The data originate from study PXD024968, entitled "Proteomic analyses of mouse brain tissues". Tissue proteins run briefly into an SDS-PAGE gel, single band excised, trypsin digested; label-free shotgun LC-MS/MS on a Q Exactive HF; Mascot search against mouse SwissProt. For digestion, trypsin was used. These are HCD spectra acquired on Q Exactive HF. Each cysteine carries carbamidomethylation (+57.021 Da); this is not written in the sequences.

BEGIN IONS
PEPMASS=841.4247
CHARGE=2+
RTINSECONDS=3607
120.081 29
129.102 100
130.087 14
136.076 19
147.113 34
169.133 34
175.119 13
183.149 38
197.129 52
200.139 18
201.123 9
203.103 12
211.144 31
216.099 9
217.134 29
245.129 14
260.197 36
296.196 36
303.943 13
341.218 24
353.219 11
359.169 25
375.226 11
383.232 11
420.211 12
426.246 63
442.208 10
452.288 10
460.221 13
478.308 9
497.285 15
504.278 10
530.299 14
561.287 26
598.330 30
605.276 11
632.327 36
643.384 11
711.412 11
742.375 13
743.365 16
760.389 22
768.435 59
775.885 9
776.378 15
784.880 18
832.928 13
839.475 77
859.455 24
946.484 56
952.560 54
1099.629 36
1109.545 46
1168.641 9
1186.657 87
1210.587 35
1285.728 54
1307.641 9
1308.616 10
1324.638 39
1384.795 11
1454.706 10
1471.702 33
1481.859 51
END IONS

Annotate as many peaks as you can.
147.11,y_1+ +K
260.20,y_2+ +L
375.23,y_3+ +D
561.29,y_5+ +GE
632.33,y_6+ +A
760.39,y_7+ +Q
859.46,y_8+ +V
946.48,y_9+ +S
1109.55,y_10+ +Y
1210.59,y_11+ +T
1324.64,y_12+ +N
1471.70,y_13+ +F
784.88,y_14++ +P
211.14,b_2+ +LP
1307.64,b_12+
129.10,y_1-H2O+
130.09,y_1-NH3+
742.38,y_7-H2O+
743.37,y_7-NH3+
1454.71,y_13-NH3+
775.89,y_14-H2O++
776.38,y_14-NH3++
183.15,a_2+
832.93,precursor-NH3++
359.17,internal PFN
460.22,internal PFNT
120.08,immonium F
136.08,immonium Y

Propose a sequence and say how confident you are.
LPFNTYSVQAGEDLK
Estimated confidence: 99%
Other candidates: nothing close
Probably co-isolated: AKPVVSFIAGITAPPGR [z=2] - y_1+ 175.12, b_2+ 200.14, y_4+ 426.25, y_5+ 497.29, y_6+ 598.33, y_7+ 711.41, y_8+ 768.44, y_9+ 839.48, y_10+ 952.56, y_11+ 1099.63, y_12+ 1186.66, y_13+ 1285.73, y_14+ 1384.80